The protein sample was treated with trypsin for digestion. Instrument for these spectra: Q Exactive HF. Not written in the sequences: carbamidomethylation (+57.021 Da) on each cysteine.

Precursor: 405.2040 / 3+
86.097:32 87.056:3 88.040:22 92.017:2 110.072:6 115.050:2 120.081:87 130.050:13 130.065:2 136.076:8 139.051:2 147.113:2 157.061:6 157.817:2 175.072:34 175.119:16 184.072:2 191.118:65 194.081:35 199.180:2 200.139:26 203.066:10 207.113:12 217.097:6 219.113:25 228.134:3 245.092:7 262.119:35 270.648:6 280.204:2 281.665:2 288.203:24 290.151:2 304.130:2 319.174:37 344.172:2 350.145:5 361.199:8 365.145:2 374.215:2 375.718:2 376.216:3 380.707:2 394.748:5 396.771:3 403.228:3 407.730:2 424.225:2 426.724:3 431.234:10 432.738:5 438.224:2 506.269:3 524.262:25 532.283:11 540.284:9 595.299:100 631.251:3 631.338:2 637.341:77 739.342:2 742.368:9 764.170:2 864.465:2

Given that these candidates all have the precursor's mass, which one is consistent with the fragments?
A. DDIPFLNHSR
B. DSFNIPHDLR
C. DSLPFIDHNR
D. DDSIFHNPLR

Which one? B, DSFNIPHDLR.

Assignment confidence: very strong, 99%
Fragment assignments:
  120.081 Imm-F
  637.341 y(5)+
  319.174 y(5)++
  262.119 FN internal
  175.072 a(2)+
  86.097 Imm-L/I
  200.139 NI-CO internal
  288.203 y(2)+
  88.040 a(1)+
  175.119 y(1)+
  203.066 b(2)+
  540.284 y(4)+
  270.648 y(4)++
  110.072 Imm-H
  350.145 PHD internal
  432.738 y(7)++
  87.056 Imm-N
  403.228 y(3)+
  228.134 NI internal
  506.269 y(8)++
  424.225 y(7)-NH3++
  864.465 y(7)+
  375.718 y(6)++